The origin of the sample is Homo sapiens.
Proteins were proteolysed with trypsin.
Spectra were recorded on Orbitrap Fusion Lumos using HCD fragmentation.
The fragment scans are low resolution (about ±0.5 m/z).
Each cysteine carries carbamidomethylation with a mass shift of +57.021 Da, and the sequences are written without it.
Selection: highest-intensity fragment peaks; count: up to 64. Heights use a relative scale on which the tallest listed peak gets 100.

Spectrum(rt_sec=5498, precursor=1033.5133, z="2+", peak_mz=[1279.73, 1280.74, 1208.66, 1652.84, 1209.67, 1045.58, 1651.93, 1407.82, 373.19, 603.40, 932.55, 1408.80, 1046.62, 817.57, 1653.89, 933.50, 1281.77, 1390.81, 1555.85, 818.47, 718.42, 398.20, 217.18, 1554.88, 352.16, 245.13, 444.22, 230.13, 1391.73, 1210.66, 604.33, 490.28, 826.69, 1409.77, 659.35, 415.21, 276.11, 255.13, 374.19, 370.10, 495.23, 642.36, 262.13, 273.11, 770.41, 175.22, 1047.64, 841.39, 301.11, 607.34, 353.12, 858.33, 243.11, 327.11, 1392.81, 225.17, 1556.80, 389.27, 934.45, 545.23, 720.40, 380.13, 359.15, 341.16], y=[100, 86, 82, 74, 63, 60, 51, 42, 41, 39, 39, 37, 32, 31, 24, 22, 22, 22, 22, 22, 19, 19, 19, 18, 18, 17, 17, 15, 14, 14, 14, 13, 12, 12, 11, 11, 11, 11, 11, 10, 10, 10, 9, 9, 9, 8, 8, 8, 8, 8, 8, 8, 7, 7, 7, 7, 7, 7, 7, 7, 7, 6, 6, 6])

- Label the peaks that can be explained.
  y1 at 175.22, b3 at 230.13, a4 at 273.11, y2 at 276.11, b4 at 301.11, y3 at 389.27, b5-NH3 at 398.20, b5 at 415.21, y4 at 490.28, b6-NH3 at 495.23, y5 at 603.40, y5 M+1 at 604.33, b7-NH3 at 642.36, b7 at 659.35, y6 at 718.42, b8-NH3 at 770.41, y7 at 817.57, y14++ at 826.69, b9-NH3 at 841.39, b9 at 858.33, y8 at 932.55, y8 M+1 at 933.50, y9 at 1045.58, y9 M+1 at 1046.62, y10 at 1208.66, y10 M+1 at 1209.67, y11 at 1279.73, y11 M+1 at 1280.74, y12-NH3 at 1390.81, y12-NH3 M+1 at 1391.73, y12 at 1407.82, y12 M+1 at 1408.80, y13 at 1554.88, y13 M+1 at 1555.85, y14 at 1651.93

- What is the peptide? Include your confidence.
  GDGANPFQAYLDVDLTLTR (confidence 0.99)

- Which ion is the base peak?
  Ion: y11. m/z: 1279.73. Corresponds to the last 11 residues (AYLDVDLTLTR), charge 1+.